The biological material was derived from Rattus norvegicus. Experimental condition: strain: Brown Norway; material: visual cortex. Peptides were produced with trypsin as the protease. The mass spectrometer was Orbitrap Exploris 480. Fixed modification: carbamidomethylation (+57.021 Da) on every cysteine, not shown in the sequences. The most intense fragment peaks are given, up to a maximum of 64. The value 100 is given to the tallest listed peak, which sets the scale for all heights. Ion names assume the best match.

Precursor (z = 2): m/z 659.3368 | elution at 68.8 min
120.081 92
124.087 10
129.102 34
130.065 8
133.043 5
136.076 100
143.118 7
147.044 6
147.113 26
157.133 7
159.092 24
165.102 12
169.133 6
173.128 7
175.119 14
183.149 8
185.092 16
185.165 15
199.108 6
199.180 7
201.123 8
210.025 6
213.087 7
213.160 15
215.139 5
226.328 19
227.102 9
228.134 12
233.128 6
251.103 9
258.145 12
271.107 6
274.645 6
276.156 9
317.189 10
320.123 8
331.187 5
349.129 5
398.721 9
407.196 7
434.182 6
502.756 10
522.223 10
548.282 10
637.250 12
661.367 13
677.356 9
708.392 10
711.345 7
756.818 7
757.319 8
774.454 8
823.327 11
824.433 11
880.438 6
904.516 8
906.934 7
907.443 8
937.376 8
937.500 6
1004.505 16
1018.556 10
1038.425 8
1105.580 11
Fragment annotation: y1 +K 147.113, y6 708.392, y8 +PV 904.516, y10 +GG 1018.556, y11 +S 1105.580, b2 +DP 213.087, y1-H2O 129.102, a2 185.092, immonium F 120.081
Top candidate: DPSGGPVSLDFVK (prob. 90%)
Calculated mass: 1316.6612 Da | Mass error: -1.7 ppm | Matched intensity: 27% | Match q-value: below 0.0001 | Source protein: Sarcosine dehydrogenase, mitochondrial (Sardh, Q64380) | Precursor neutral mass: 1316.659 Da | Order taken from the database: D1-P2, P6-V7, S8-V12